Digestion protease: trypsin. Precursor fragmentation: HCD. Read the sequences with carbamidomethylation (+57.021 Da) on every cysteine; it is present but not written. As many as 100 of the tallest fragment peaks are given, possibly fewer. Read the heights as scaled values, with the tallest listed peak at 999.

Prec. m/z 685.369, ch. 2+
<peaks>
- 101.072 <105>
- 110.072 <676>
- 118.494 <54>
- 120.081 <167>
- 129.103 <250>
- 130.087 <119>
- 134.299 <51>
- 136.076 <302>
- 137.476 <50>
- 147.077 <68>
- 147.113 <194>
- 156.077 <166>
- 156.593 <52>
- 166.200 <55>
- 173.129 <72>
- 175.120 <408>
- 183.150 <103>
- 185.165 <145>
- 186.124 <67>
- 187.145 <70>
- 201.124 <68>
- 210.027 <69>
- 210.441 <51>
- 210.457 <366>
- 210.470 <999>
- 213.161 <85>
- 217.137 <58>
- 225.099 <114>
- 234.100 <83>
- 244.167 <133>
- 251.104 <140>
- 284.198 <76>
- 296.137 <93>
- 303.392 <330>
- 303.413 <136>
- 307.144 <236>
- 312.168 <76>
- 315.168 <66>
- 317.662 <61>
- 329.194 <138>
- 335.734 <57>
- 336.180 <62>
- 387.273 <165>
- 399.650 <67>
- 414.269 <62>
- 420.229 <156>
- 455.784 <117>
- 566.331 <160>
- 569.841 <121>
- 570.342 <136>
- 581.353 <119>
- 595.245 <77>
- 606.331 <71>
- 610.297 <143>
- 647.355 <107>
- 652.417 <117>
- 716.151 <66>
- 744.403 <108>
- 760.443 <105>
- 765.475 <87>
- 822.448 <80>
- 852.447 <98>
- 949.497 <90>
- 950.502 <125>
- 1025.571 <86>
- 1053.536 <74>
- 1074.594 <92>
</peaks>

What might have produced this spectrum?
GTHSNLIVQLCK (0.99)

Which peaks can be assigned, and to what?
101.072 [imm(Q)], 110.072 [imm(H)], 129.103 [y(1)-H2O], 130.087 [y(1)-NH3], 147.113 [y(1)], 296.137 [b(3)], 307.144 [y(2)], 315.168 [internal SNL], 420.229 [y(3)], 606.331 [y(10)^2], 610.297 [b(6)], 647.355 [y(5)], 760.443 [y(6)], 822.448 [b(8)], 950.502 [b(9)], 1074.594 [y(9)]

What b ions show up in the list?
b3, b6, b8 and b9.

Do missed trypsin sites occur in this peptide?
None were missed.

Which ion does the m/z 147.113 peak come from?
The ion observed at m/z 147.113 is y(1). It represents the last residue (K), charge 1+.

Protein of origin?
Probable enoyl-CoA hydratase, mitochondrial (Echs1, Q7JR58), residues 235 to 246.